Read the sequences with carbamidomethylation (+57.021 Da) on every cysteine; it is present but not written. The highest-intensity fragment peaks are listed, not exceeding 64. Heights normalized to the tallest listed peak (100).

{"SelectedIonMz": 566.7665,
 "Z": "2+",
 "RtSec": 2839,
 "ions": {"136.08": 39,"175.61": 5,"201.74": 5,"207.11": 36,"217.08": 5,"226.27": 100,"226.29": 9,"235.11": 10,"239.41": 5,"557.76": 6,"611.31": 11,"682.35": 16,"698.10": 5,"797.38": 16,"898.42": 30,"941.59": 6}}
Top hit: AYTDATFSTR, 90%
Modifications: none | Chemical formula: C49H73N13O18 | Calculated monoisotopic mass: 1131.5197 Da | Bonds covered: 4 of 9 | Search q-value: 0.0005 | Protein: Ferroxidase-like protein (FOX1, Q8LL91) | Protein's organism: Chlamydomonas reinhardtii | Residues the ladder does not order: A1-Y2, T6-R10
Fragment matches: 611.31 is y5, 682.35 is y6, 797.38 is y7, 898.42 is y8, 235.11 is b2, 207.11 is a2, 557.76 is parent-H2O++, 217.08 is int TD, 136.08 is imm. Y

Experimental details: Species in the dataset: Synechocystis sp. PCC 6803 and Chlamydomonas reinhardtii. Proteolysis: trypsin. For these spectra the fragmentation method was HCD.